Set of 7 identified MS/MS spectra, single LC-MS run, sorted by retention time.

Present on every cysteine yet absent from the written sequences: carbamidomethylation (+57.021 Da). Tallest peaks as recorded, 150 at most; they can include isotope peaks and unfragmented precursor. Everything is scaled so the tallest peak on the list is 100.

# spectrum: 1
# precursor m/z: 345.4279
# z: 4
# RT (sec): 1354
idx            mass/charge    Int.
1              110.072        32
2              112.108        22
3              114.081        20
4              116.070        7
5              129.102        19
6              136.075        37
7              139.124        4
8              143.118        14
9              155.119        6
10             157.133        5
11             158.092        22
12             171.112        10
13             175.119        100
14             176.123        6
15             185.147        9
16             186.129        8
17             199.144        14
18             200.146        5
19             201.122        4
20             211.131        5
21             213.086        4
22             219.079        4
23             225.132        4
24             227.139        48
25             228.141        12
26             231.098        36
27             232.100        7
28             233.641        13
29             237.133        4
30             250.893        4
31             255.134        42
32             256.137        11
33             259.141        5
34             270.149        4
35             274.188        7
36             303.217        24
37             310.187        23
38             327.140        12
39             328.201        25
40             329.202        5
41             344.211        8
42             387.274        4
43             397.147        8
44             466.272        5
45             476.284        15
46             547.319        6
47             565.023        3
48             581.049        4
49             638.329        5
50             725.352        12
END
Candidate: KASMVHSGDYKR, 99%
Chemical formula: C58H95N19O18S; Backbone bonds with an ion: 6 of 11; Residues whose order the peaks leave open: K1-V5, G8-D9
Explained peaks:
175.119	y1
136.075	Y immonium
110.072	H immonium
303.217	y2
158.092	y1-NH3
233.641	y3++
725.352	y6
397.147	internal HSGD
176.123	y1 isotope
466.272	y3
259.141	b5++
638.329	y5
270.149	b3-NH3
225.132	y3-NH3++

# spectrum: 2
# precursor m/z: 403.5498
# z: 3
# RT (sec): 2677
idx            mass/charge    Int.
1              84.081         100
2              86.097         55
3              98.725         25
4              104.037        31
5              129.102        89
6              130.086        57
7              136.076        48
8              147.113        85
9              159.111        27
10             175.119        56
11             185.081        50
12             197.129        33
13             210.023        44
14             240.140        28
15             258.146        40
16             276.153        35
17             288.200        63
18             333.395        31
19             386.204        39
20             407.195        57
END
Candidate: KYLSNPVMEK, 90%
Chemical formula: C54H89N13O16S; Backbone bonds with an ion: 3 of 9; Residues whose order the peaks leave open: K1-V7
Explained peaks:
84.081	K-NH3 immonium
129.102	y1-H2O
147.113	y1
407.195	y3
130.086	y1-NH3
86.097	L/I immonium
136.076	Y immonium
258.146	y2-H2O
276.153	y2

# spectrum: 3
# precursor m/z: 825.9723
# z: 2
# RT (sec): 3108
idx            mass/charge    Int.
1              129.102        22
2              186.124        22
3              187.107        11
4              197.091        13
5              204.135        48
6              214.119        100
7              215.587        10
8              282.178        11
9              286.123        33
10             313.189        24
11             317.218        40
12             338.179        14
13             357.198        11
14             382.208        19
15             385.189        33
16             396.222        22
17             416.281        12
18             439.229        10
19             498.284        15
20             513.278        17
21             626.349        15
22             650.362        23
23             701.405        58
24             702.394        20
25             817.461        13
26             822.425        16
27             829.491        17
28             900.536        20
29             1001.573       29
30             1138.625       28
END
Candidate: VNVSLHTAKPGMVIGK, 99%
Chemical formula: C73H127N21O20S; Backbone bonds with an ion: 10 of 15; Residues whose order the peaks leave open: V1-N2, S4-L5, P10-M12, G15-K16
Explained peaks:
214.119	b2
701.405	y7
204.135	y2
317.218	y3
286.123	internal PGM
385.189	internal PGMV
1001.573	y10
1138.625	y11
313.189	b3
650.362	b6
186.124	a2
129.102	y1-H2O
900.536	y9
382.208	b4-H2O
829.491	y8
817.461	prec-NH3++
197.091	b2-NH3
416.281	y4
187.107	y2-NH3
439.229	internal SLHT

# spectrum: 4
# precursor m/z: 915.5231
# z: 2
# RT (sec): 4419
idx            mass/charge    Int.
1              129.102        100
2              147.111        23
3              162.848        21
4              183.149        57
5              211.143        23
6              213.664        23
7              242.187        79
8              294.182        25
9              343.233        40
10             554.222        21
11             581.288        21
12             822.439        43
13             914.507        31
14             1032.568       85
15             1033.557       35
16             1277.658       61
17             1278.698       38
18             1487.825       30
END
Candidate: LKTPISGTPIGETAFAVK, 90%
Chemical formula: C84H140N20O25; Backbone bonds with an ion: 6 of 17; Residues whose order the peaks leave open: L1-K2, P4-I5, S6-T8, P9-I10, G11-V17
Explained peaks:
129.102	y1-H2O
1032.568	y10
242.187	b2
1277.658	y13
183.149	internal PI-CO
822.439	y8
343.233	b3
1278.698	b13-NH3
1487.825	y15
147.111	y1
211.143	internal PI

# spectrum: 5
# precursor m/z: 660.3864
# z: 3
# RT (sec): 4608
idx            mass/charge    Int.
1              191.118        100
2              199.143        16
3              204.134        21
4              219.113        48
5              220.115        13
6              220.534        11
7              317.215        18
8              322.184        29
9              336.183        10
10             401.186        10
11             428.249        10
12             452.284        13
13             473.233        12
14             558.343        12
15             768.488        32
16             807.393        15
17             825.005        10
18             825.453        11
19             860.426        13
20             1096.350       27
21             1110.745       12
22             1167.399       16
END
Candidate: AFLNSQAHTLKPIIQIGK, 90%
Chemical formula: C91H151N25O24; Backbone bonds with an ion: 5 of 17; Residues whose order the peaks leave open: A1-F2, L3-H8, T9-K11, P12-Q15, G17-K18
Explained peaks:
191.118	a2
219.113	b2
768.488	y7
204.134	y2
317.215	y3
220.115	b2 isotope
452.284	internal PIIQ
1110.745	y10
428.249	y4-NH3

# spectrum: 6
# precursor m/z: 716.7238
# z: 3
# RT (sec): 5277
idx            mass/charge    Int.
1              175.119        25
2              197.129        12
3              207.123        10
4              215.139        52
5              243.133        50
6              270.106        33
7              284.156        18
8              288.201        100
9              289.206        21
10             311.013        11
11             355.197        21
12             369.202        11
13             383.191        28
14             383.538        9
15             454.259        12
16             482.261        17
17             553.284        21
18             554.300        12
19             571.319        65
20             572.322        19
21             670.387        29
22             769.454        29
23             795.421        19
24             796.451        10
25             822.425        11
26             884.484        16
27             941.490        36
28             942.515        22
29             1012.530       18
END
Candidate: ELVPGDIVALEAGDVVPADLR, 90%
Chemical formula: C95H158N24O32; Backbone bonds with an ion: 8 of 20; Residues whose order the peaks leave open: E1-L2, V3-E11, A12-G13, P17-D19
Explained peaks:
288.201	y2
571.319	y5
215.139	a2
243.133	b2
270.106	internal PGD
769.454	y7
670.387	y6
383.191	internal PGDI
175.119	y1
289.206	y2 isotope
572.322	y5 isotope
1012.530	y10
482.261	internal PGDIV
884.484	y8
197.129	internal VP

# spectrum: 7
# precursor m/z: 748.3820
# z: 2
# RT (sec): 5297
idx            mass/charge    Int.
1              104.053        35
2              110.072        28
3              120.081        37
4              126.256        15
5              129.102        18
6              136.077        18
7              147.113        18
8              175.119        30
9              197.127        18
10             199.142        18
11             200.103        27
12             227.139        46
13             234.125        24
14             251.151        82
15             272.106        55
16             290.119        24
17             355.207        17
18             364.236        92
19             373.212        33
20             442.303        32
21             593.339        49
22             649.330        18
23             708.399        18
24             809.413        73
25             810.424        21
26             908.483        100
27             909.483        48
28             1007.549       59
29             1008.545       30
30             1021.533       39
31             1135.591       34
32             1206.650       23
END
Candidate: GTMAQVVTDLTGFR, 99%
Chemical formula: C64H106N18O21S; Backbone bonds with an ion: 6 of 13; Residues whose order the peaks leave open: G1-M3, A4-Q5, T8-D9, L10-F13
Explained peaks:
908.483	y8
809.413	y7
1007.549	y9
272.106	b3-H2O
593.339	y5
909.483	y8 isotope
120.081	F immonium
104.053	M immonium
1008.545	y9 isotope
175.119	y1
200.103	internal AQ
290.119	b3
1206.650	y11
810.424	y7 isotope
199.142	internal VV

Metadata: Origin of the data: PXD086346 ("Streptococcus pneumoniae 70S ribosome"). The biological source of the sample is Streptococcus pneumoniae TIGR4. Proteolysis was carried out with trypsin. Acquisition instrument: Q Exactive HF.